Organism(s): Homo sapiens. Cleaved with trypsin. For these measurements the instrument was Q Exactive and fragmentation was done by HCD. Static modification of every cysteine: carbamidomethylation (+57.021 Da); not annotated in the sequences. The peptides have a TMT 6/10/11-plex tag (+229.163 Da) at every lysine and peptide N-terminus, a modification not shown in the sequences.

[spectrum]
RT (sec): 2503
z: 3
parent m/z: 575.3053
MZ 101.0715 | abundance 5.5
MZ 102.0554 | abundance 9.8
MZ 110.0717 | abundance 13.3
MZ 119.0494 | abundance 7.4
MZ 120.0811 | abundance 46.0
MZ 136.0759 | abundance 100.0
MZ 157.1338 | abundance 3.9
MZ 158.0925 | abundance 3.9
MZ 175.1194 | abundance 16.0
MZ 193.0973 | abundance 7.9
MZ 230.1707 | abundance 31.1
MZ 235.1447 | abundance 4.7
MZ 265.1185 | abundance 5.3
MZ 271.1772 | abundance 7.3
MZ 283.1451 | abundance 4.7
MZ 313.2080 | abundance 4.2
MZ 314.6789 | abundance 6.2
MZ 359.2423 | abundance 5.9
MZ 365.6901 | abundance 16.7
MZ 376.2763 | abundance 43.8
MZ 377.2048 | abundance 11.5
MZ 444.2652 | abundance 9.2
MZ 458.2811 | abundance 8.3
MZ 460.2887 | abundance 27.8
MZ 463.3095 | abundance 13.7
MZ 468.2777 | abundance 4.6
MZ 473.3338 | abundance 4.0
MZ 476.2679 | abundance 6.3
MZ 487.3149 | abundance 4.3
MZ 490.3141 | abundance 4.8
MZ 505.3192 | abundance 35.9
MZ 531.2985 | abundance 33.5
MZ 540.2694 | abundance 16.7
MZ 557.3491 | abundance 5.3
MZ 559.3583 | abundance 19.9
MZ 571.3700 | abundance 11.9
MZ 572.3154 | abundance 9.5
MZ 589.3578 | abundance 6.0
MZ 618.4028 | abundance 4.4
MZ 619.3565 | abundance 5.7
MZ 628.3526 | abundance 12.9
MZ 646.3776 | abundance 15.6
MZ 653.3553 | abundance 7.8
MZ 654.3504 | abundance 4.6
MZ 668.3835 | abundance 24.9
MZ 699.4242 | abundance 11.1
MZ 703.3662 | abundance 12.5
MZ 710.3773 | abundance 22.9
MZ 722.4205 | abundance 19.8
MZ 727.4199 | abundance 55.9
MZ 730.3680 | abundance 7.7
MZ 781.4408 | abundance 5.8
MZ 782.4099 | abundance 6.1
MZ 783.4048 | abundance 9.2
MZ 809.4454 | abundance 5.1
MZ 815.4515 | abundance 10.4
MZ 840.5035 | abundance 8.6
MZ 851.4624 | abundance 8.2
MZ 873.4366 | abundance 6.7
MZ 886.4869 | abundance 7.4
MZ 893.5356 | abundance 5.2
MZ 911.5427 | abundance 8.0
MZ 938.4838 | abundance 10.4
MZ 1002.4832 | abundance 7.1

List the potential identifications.
M[Oxidation]YLGYEYVTAIR
Posterior probability: 99%
Other candidates: nothing close

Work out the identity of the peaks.
ion	m/z
y1	175.12
y3	359.24
y4	460.29
y5	559.36
y6	722.42
y7	851.46
b1	377.20
b2	540.27
b3	653.36
b4	710.38
b5	873.44
b6	1002.48
y1-17	158.09
y2-17	271.18
b2-64	476.27
b3-64	589.36
b4-64	646.38
b5-64	809.45
b6-64	938.48
Imm-E	102.06
Imm-Y	136.08
cleaved tag	230.17
Looks chimeric with: ATEPVIAFYEK (3+), giving y1 376.28, y2 505.32, b3 531.30, b4 628.35, y3 668.38, b5 727.42, y4 815.45, b6 840.50, y5 886.49, b7 911.54